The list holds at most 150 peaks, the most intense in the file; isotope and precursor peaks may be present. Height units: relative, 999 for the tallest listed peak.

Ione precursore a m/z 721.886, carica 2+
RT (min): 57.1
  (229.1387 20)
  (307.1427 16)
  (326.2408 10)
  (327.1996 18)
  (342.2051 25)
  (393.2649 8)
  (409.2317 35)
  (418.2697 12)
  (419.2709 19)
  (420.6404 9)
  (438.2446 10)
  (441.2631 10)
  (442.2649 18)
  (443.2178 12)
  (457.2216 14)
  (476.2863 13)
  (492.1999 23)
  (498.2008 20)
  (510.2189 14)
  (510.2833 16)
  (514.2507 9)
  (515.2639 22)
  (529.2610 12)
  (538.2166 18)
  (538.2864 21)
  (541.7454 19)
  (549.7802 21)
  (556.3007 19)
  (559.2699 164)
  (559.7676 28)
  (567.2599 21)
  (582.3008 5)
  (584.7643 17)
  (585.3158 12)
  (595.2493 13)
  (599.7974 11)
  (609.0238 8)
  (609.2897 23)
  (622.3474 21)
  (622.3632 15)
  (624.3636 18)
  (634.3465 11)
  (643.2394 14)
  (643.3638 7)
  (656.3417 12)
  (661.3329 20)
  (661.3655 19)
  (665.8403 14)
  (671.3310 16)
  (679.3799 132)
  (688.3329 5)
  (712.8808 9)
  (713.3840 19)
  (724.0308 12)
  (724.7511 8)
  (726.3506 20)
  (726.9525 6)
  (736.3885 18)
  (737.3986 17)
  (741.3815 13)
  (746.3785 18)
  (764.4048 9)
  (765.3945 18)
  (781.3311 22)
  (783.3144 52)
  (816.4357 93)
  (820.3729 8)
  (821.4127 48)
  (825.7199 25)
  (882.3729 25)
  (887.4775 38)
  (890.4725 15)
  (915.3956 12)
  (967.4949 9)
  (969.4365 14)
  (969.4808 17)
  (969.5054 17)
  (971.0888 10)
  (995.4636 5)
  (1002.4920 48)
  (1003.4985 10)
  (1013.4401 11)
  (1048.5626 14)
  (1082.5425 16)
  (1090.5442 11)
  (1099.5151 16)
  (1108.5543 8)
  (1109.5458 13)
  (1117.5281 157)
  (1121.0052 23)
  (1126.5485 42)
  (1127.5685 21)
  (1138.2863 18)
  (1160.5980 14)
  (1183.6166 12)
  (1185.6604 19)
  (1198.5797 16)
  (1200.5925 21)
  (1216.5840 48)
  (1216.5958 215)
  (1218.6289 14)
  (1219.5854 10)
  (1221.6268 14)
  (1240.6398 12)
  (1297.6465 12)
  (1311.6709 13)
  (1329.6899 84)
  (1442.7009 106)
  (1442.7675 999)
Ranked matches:
1. LLVDDAHGFGTLGK (prob. 0.99)
Mods: none
Formula: C65H103N17O20
Cleavages seen: 10 of 13
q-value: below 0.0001
Measured neutral mass: 1441.757 Da
Order not fixed by the main ion series: F9-G10, L12-K14
Peak annotations: [(326.24, "b3"), (418.27, "y4"), (441.26, "b4"), (538.29, "b5-H2O"), (556.30, "b5"), (559.27, "y11^2"), (559.77, "y11^2 iso1"), (599.80, "y12-H2O^2"), (622.36, "y6"), (656.34, "y13-H2O^2"), (661.37, "y7-H2O"), (679.38, "y7"), (712.88, "p-H2O^2"), (713.38, "p-NH3^2"), (746.38, "b7-H2O"), (764.40, "b7"), (816.44, "y8"), (821.41, "b8"), (887.48, "y9"), (1002.49, "y10"), (1003.50, "y10 iso1"), (1099.52, "y11-H2O"), (1108.55, "b11-H2O"), (1117.53, "y11"), (1126.55, "b11"), (1198.58, "y12-H2O"), (1216.60, "y12"), (1221.63, "b12-H2O"), (1311.67, "y13-H2O"), (1329.69, "y13"), (1442.77, "p")]

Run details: The origin of the sample is Flavobacterium johnsoniae. The digest was prepared with trypsin. Measurements were performed with timsTOF Pro as the instrument.